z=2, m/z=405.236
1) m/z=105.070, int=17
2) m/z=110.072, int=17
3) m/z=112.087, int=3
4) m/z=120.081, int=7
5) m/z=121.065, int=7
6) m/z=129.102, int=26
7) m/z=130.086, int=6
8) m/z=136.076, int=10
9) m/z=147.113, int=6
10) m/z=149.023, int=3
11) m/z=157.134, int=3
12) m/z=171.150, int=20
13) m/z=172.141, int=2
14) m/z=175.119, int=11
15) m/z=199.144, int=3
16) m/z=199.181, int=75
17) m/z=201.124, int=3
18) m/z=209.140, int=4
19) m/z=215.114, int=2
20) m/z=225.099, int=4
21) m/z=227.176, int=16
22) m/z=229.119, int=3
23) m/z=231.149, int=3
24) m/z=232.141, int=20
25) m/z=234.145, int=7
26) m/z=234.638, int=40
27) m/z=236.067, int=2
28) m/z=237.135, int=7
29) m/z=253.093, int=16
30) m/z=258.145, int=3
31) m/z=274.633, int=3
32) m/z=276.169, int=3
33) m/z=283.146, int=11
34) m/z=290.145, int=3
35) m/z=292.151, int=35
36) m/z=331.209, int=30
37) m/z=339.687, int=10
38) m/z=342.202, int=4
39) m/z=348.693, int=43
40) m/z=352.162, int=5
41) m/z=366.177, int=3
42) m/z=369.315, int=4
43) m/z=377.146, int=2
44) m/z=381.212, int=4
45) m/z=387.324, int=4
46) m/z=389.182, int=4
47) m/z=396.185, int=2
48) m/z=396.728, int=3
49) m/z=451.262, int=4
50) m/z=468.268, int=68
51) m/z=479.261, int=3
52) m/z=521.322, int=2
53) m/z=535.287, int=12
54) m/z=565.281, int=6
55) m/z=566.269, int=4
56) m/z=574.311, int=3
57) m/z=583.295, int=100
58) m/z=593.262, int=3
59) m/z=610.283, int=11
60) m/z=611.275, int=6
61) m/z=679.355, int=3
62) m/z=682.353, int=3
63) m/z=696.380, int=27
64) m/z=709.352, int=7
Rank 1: LLDHVGR (prob. 99%)
Chemical formula: C35H60N12O10
Intensity explained: 73%
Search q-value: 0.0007
Observed mass: 808.457 Da
Order not shown by the fragments: none
Marked peaks: y_1 175.119, y_2 232.141, y_3 331.209, y_4 468.268, y_4++ 234.638, y_5 583.295, y_5++ 292.151, y_6 696.380, y_6++ 348.693, b_2 227.176, b_3 342.202, b_4 479.261, y_2-NH3 215.114, y_5-H2O 565.281, y_5-NH3 566.269, y_5-H2O++ 283.146, y_6-NH3 679.355, y_6-H2O++ 339.687, a_2 199.181, int(LD-CO) 201.124, int(HV-CO) 209.140, int(DH-CO) 225.099, int(LD) 229.119, int(HV) 237.135, int(DH) 253.093, int(DHV) 352.162, int(LDH) 366.177, immonium H 110.072, immonium R-NH3 112.087

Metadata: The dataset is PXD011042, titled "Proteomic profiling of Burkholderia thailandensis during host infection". Organisms in this study: Homo sapiens and Burkholderia thailandensis. The proteins were cleaved with trypsin. Data acquired on Q Exactive.